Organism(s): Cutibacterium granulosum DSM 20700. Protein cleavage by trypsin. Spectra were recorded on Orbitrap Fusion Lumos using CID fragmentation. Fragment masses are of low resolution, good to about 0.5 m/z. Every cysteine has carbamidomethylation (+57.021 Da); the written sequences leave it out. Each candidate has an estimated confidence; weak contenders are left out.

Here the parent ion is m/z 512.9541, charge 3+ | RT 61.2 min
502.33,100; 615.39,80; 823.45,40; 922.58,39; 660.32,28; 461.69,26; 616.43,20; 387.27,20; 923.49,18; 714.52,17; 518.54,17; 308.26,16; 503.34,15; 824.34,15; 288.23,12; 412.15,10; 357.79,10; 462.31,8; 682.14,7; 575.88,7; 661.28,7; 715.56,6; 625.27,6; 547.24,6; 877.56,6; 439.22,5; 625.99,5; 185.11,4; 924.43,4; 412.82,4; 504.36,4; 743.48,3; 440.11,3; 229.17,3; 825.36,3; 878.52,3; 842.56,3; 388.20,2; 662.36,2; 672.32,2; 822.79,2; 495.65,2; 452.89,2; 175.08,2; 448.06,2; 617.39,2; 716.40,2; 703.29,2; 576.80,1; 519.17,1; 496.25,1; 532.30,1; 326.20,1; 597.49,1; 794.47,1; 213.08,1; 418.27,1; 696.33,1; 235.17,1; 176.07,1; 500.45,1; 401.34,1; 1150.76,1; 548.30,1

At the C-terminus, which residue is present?
R, arginine.

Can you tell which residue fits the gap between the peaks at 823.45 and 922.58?
Observed difference: 99.13. Matching residue: valine (V). Residue mass: 99.07.

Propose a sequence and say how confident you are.
- KGETMIYVIDVLR - secure

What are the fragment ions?
288.23 is y2; 308.26 is y5(2+); 357.79 is y6(2+); 387.27 is y3; 412.15 is b7(2+); 439.22 is y7(2+); 461.69 is b8(2+); 502.33 is y4; 503.34 is y4 iso1; 518.54 is b9(2+); 547.24 is b5; 548.30 is b5 iso1; 575.88 is b10(2+); 615.39 is y5; 616.43 is y5 iso1; 625.27 is b11(2+); 660.32 is b6; 661.28 is b6 iso1; 682.14 is b12(2+); 714.52 is y6; 715.56 is y6 iso1; 823.45 is b7; 824.34 is b7 iso1; 877.56 is y7; 878.52 is y7 iso1; 922.58 is b8; 923.49 is b8 iso1